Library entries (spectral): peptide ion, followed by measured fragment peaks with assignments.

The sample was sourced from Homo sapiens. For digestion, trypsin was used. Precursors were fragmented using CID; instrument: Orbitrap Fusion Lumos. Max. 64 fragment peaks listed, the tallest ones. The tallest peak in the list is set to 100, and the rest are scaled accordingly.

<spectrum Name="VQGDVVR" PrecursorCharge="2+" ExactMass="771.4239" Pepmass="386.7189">
<mzs>545.330 228.136 546.292 211.107 369.155 378.250 229.031 673.377 373.260 368.160 194.107 175.148 117.081 656.357 337.362 274.183 488.237 400.182 370.108 285.148 212.115 674.371 200.191 547.192 351.161 227.268 133.062 328.122 341.089 355.112 357.985 288.246 199.234 151.994</mzs>
<intensities>100 41 26 22 12 6 6 6 5 5 5 4 4 4 4 3 3 3 2 2 2 2 2 2 1 1 1 1 1 1 1 1 1 1</intensities>
<label>"" "b_2" "" "b_2-17" "" "" "" "y_6" "y_3" "" "" "" "" "y_6-17" "" "y_2" "" "b_4" "" "b_3" "" "y_6 iso1" "" "" "" "" "" "" "" "" "" "" "" ""</label>
</spectrum>
Confidence: 0.99